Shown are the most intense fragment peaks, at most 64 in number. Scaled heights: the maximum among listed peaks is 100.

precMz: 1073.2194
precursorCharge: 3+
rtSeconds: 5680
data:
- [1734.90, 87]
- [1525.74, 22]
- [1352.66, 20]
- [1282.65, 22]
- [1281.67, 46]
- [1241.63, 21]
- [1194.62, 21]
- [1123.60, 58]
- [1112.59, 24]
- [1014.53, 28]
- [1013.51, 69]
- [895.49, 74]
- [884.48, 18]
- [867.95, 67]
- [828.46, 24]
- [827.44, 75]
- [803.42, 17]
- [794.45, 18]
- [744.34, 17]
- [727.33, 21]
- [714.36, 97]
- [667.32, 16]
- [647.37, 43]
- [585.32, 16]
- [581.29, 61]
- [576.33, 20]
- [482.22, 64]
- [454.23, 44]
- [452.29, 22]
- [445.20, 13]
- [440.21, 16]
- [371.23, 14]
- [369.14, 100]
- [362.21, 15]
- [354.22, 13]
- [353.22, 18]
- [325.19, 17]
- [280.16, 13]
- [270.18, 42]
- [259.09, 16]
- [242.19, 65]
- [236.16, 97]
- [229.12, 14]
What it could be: {"[+57.0215]-LVTVDEIGEVEELPLNESADITFATLNTK": "75%", "other": "25%"}
Measured neutral mass: 3216.636 Da
Labelled peaks: y_3 362.21 | y_5 576.33 | y_6 647.37 | y_7 794.45 | y_8 895.49 | y_10 1123.60 | y_11 1194.62 | y_12 1281.67 | y_16 1734.90 | y_16^2 867.95 | b_2 270.18 | b_3 371.23 | b_5 585.32 | b_6 714.36 | b_7 827.44 | b_8 884.48 | b_9 1013.51 | b_10 1112.59 | b_11 1241.63 | b_3-18 353.22 | b_4-18 452.29 | b_12-18 1352.66 | a_2 242.19 | internal EV 229.12 | internal EE 259.09 | internal PLN 325.19 | internal TVDE 445.20 | internal PLNE 454.23

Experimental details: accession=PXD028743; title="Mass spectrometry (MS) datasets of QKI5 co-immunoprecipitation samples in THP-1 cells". The material is from Homo sapiens. Experimental condition: strain: THP-1; material: nuclear lysate; treatment: anti-QKI5 immunoprecipitation. The peptides result from digestion with trypsin. Acquisition details: instrument Q Exactive, fragmentation HCD.